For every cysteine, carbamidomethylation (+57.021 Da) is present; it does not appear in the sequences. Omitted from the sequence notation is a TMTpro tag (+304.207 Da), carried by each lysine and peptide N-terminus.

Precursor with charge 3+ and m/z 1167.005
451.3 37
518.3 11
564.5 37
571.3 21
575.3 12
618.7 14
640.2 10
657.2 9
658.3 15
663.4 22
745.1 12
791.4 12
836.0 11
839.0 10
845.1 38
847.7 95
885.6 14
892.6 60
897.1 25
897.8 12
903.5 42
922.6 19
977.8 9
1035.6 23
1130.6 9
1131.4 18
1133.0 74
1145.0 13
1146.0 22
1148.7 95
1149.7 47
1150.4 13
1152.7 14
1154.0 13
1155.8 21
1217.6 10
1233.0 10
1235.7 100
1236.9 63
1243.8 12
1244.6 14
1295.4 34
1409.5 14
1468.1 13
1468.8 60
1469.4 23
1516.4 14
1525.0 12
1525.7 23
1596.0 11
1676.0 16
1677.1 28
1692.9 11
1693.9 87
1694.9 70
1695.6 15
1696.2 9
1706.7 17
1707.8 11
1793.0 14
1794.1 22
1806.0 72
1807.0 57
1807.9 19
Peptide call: TFQLQLLSPSSSIVPAFNTGTITQVIK [99%]
Modifications: only the fixed ones
Explained intensity: 71%
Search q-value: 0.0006
Source protein: AP-1 complex subunit gamma-1 (AP1G1, O43747)
Residues whose order the peaks leave open: T1-Q5, P9-I13, P15-A16, F17-I22, T23-Q24
Labelled peaks: 1235.7 -> b8, 1148.7 -> b7, 847.7 -> y13^2, 1693.9 -> y13, 1133.0 -> y19^2, 1806.0 -> b14, 1694.9 -> y13+i, 1236.9 -> b8+i, 1468.8 -> b25^2, 892.6 -> y5, 1807.0 -> b14+i, 1149.7 -> b7+i, 903.5 -> b14^2, 845.1 -> b13-H2O^2, 451.3 -> y1, 564.5 -> y2, 1295.4 -> b22-H2O^2, 897.1 -> y14^2, 1525.7 -> y11, 1035.6 -> b6, 663.4 -> y3, 922.6 -> b5, 1676.0 -> y13-H2O, 1793.0 -> y14, 1525.0 -> b26^2, 518.3 -> b6^2, 1233.0 -> y21^2, 1130.6 -> b7-H2O

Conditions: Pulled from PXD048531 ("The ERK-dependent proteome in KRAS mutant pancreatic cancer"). Sample organism: Homo sapiens. Conditions of this sample: material: cultured cells; health: pancreatic ductal adenocarcinoma (KRAS mutant); extract: total peptides (global proteome); multiplexed conditions: SCH772984 1 uM vs vehicle (DMSO), 1 h and 24 h; fraction: 15. Digestion protease: trypsin. Instrument: Orbitrap Fusion Lumos, CID. Fragment masses are of low resolution, good to about 0.5 m/z.